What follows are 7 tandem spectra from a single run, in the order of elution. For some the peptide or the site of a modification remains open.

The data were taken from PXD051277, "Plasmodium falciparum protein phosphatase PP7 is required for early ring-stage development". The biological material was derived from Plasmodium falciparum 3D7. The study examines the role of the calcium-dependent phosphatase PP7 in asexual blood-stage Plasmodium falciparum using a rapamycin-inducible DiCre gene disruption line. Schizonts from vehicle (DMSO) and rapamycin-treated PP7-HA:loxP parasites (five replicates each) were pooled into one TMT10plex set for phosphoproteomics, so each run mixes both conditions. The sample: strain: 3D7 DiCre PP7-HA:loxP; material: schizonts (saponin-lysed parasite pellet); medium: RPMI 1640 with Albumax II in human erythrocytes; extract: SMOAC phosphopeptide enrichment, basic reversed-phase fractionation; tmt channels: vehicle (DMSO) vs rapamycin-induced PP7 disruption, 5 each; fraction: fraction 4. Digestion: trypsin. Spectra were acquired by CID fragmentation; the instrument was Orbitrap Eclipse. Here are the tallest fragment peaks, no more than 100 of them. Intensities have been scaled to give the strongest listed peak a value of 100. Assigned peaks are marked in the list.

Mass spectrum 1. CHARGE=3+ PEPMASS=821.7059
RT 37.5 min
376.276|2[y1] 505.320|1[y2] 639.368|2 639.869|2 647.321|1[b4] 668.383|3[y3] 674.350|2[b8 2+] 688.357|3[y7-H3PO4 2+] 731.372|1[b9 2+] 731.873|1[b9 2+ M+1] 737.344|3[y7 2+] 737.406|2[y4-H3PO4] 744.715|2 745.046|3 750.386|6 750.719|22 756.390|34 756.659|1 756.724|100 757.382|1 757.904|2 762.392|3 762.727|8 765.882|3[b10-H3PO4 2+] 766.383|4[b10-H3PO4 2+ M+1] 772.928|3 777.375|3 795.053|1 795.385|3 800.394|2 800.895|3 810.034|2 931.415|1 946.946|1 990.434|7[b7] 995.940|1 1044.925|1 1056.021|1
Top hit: [TMT6plex]-NSSENNDK[TMT6plex]NS[Phospho]S[Phospho]YEK[TMT6plex]
Match confidence: 90%
Source protein: Nucleoporin NUP205, putative (PF3D7_1364200, A0A5K1K9A0)

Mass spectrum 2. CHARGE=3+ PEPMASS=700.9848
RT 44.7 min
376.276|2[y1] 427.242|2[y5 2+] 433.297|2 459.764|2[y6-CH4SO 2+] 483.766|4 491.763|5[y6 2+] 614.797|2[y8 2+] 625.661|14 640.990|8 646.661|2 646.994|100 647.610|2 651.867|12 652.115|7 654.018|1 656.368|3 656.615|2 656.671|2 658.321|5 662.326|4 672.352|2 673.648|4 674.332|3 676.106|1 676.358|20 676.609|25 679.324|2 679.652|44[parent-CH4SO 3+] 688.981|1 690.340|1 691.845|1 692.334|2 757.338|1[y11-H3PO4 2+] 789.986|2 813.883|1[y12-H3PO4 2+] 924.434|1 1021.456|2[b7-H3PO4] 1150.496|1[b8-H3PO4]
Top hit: [TMT6plex]-M[Oxidation]LS[Phospho]ESMDESSM[Oxidation]RK[TMT6plex]
Match confidence: 70%
Could also be: [TMT6plex]-M[Oxidation]LSES[Phospho]MDESSM[Oxidation]RK[TMT6plex], probability 20%
Same sequence; the site is what is uncertain.
Source protein: PHAX domain-containing protein, putative (PF3D7_1021900, Q8IJI4)

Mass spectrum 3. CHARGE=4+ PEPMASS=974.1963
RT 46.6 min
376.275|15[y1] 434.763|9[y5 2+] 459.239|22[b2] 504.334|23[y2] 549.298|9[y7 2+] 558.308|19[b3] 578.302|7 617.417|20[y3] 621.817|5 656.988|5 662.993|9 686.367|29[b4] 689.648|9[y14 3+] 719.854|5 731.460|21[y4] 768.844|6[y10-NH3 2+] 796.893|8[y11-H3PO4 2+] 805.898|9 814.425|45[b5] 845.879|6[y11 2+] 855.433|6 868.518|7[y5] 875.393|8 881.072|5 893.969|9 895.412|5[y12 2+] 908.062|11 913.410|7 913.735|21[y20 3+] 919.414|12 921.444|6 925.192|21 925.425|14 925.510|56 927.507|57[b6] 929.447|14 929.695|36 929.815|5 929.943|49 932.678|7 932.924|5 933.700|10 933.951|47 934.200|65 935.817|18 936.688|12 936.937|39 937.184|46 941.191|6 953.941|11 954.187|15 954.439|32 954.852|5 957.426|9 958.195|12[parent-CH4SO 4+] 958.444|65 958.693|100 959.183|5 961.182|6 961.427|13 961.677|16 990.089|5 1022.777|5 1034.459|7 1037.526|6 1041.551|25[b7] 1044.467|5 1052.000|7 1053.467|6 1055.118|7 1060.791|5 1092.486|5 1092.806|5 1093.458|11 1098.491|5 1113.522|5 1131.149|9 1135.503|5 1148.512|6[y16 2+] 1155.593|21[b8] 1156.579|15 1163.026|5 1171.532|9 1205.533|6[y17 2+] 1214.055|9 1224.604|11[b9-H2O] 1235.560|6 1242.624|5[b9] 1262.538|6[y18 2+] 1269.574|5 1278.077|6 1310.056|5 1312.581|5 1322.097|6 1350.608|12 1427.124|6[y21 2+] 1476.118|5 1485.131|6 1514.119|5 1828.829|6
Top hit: [TMT6plex]-NDVQQINNSQNNNDNYVHQM[Oxidation]T[Phospho]NDHNIQK[TMT6plex]
Match confidence: 75%
Could also be: [TMT6plex]-NDVQQINNSQNNNDNY[Phospho]VHQM[Oxidation]TNDHNIQK[TMT6plex], probability 20%
Same sequence; the site is what is uncertain.
Source protein: H(+)-exporting diphosphatase (PF3D7_1235200, Q8I570)

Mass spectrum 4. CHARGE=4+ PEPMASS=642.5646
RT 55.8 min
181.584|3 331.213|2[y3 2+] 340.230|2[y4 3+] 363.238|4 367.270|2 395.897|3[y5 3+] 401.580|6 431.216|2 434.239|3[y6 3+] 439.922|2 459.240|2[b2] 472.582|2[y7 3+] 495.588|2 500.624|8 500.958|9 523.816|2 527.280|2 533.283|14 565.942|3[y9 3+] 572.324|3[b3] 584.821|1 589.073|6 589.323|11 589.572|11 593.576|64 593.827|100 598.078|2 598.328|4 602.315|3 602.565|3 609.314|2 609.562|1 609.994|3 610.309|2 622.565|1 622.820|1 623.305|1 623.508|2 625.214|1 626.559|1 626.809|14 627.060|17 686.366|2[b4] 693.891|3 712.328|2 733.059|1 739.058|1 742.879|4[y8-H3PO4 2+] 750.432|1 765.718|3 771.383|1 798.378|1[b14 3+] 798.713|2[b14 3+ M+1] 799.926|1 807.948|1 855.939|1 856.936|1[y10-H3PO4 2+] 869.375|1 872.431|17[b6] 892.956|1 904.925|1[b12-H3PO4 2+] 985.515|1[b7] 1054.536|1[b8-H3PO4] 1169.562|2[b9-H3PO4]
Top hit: [TMT6plex]-DNINADLS[Phospho]DDS[Phospho]K[TMT6plex]K[TMT6plex]ER
Match confidence: 90%
Source protein: Uncharacterized protein (PF3D7_1327300, A0A5K1K8E0)

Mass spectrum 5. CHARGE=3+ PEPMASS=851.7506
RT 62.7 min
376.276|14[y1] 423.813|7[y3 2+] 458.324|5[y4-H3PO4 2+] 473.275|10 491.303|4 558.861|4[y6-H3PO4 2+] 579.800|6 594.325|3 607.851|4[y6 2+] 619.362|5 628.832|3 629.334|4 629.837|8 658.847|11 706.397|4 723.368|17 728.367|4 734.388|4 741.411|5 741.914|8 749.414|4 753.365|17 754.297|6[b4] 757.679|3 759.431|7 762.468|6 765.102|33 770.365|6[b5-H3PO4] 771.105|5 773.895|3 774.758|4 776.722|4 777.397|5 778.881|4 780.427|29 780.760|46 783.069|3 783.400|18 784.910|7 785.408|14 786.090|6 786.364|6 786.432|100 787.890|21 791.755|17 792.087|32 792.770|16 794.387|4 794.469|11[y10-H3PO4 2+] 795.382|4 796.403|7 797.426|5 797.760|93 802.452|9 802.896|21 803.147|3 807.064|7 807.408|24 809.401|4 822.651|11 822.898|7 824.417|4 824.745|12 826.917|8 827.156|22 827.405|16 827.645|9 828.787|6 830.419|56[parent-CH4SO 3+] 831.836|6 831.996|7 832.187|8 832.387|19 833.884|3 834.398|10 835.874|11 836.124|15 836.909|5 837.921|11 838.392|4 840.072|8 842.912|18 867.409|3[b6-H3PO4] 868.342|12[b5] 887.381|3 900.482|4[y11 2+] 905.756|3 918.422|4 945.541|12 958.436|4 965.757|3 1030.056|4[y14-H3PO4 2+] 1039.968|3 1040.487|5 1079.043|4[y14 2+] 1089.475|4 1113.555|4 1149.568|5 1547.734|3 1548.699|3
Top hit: [TMT6plex]-S[Phospho]NNENPNM[Oxidation]LSNS[Phospho]LK[TMT6plex]K[TMT6plex]
Match confidence: 85%
Could also be: [TMT6plex]-S[Phospho]NNENPNM[Oxidation]LS[Phospho]NSLK[TMT6plex]K[TMT6plex], probability 10%
Same sequence; the site is what is uncertain.
Source protein: CCAAT-box DNA binding protein subunit B (PF3D7_0618000, C6KT20)

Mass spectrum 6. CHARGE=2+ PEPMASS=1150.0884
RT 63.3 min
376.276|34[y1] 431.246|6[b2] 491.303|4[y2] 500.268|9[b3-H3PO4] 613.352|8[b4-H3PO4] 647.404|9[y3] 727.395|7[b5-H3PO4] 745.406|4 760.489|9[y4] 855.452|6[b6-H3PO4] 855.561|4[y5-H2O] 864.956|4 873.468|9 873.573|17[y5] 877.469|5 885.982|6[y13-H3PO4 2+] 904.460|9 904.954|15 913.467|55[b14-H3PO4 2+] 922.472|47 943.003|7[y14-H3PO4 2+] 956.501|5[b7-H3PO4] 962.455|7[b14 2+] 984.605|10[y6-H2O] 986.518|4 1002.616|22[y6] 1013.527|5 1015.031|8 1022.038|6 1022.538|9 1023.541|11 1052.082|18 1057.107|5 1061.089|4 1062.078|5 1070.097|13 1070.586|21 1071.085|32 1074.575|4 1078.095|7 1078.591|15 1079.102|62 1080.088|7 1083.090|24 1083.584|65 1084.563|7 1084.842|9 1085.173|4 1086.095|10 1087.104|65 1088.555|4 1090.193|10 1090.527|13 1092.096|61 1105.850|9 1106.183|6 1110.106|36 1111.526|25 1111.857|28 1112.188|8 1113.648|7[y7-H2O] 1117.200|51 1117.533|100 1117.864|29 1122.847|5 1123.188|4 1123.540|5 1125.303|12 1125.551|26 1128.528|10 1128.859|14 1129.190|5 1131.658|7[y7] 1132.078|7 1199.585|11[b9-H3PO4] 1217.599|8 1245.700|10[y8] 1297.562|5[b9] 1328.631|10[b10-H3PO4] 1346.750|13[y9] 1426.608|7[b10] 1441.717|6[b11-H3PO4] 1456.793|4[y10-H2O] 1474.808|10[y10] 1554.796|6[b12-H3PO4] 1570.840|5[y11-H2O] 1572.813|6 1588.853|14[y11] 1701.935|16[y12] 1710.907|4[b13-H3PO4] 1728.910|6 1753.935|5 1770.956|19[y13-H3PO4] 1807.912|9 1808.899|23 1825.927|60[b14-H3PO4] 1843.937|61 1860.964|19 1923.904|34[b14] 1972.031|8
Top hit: [TMT6plex]-SNS[Phospho]LNQTNEEIIRDK[TMT6plex]
Match confidence: 98%
Source protein: Inner membrane complex protein 1f, putative (PF3D7_1351700, A0A5K1K988)

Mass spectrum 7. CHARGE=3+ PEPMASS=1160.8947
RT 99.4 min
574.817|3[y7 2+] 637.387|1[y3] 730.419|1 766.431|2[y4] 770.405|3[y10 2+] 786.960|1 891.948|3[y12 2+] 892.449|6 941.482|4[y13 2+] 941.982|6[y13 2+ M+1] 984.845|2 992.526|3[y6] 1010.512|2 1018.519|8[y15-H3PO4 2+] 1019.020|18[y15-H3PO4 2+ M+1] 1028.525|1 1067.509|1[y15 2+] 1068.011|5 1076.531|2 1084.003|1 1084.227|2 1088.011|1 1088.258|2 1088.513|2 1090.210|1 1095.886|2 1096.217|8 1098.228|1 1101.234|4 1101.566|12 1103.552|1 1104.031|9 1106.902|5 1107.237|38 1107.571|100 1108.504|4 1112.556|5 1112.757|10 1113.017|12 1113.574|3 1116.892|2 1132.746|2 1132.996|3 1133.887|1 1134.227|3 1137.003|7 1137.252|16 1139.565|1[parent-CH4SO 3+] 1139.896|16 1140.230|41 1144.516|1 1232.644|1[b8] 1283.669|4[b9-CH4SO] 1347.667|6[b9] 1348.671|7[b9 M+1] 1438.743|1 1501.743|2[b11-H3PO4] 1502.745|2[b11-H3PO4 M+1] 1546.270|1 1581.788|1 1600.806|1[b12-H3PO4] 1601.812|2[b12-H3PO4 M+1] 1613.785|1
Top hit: [Acetyl]-M[Oxidation]LETNK[TMT6plex]VEDAT[Phospho]VNEYVERPEEFNK[TMT6plex]
Match confidence: 90%
Source protein: Inorganic anion exchanger, inorganic anion antiporter (PF3D7_1471200, Q8IKC7)